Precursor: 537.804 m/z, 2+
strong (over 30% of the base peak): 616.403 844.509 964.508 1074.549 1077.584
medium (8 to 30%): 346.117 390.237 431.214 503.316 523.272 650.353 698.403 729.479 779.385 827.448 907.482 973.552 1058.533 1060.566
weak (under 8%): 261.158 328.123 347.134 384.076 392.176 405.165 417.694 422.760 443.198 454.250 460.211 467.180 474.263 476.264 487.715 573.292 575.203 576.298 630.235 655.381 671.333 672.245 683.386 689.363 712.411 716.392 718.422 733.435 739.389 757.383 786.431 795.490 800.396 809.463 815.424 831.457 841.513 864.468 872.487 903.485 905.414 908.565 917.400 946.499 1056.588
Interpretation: TEDIIIKDK
Assignment confidence: confident
Modifications: none | Formula: C47H83N11O17 | Explained intensity: 33% | Backbone bonds with an ion: 6 of 8 | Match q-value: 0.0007 | Organism: Homo sapiens | Residues the ladder does not order: K7-K9
Fragment ions:
ion	m/z
y3	390.237
y4	503.316
y5	616.403
y6	729.479
y7	844.509
y7 2+	422.760
y8	973.552

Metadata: Material from Homo sapiens was analysed. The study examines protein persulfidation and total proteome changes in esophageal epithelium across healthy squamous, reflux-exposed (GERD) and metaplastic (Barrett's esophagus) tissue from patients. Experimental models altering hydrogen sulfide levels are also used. Sample conditions: material: esophageal biopsy. Cleavage enzyme: trypsin. The peptides were measured on timsTOF Pro 2.